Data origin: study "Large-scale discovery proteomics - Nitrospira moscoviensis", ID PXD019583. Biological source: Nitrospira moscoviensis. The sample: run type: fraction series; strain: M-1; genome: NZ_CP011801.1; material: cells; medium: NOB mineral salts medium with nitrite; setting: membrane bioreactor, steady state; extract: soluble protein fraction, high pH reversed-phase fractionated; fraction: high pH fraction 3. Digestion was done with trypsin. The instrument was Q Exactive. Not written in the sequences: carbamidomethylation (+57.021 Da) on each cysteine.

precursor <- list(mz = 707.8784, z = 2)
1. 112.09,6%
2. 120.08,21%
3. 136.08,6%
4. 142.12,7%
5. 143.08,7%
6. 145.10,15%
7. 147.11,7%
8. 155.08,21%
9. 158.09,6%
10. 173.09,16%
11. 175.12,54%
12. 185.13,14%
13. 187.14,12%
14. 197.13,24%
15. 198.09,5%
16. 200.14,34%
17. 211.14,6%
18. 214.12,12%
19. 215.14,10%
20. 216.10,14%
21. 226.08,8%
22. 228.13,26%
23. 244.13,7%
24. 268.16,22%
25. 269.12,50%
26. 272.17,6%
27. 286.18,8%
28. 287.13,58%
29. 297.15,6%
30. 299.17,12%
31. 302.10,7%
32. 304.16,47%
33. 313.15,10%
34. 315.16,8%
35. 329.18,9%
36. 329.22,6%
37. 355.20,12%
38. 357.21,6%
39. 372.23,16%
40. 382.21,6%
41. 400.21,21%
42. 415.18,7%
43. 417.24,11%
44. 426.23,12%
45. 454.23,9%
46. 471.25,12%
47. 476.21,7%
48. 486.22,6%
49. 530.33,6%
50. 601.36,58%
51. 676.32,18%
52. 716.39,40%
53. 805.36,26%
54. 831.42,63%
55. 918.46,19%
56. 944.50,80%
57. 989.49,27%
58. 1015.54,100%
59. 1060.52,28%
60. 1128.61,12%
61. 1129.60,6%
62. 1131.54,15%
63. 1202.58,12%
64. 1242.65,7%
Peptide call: ATNLAIDDALLER
Certainty: secure
Mods: none
Elemental formula: C60H103N17O22
Theoretical neutral mass: 1413.7464 Da
Mass error: -2.9 ppm
Share of listed intensity explained: 67%
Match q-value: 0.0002
Protein: Type II toxin-antitoxin system VapB family antitoxin (NITMOv2_4009, A0A0K2GHF6)
Observed mass: 1413.742 Da
Residues the ladder does not order: A1-T2
Assigned peaks: 112.09 (imm(R-17)) | 145.10 (a2) | 155.08 (b2-18) | 158.09 (y1-17) | 173.09 (b2) | 175.12 (y1) | 185.13 (internal-LA) | 198.09 (internal-TN-18) | 200.14 (internal-NL-28) | 216.10 (internal-TN) | 228.13 (internal-NL) | 269.12 (b3-18) | 287.13 (b3) | 299.17 (internal-NLA) | 302.10 (internal-DDA) | 304.16 (y2) | 329.18 (internal-TNL) | 382.21 (b4-18) | 400.21 (b4) | 415.18 (internal-AIDD) | 417.24 (y3) | 454.23 (b5-17) | 471.25 (b5) | 530.33 (y4) | 601.36 (y5) | 716.39 (y6) | 831.42 (y7) | 944.50 (y8) | 1015.54 (y9) | 1128.61 (y10)
Probably mixed in: LTAAAALESIGDER, 2+, precursor 708.86. Ions: 215.14 (b2) | 286.18 (b3) | 357.21 (b4) | 476.21 (y4) | 676.32 (y6) | 805.36 (y7) | 989.49 (y9) | 1060.52 (y10)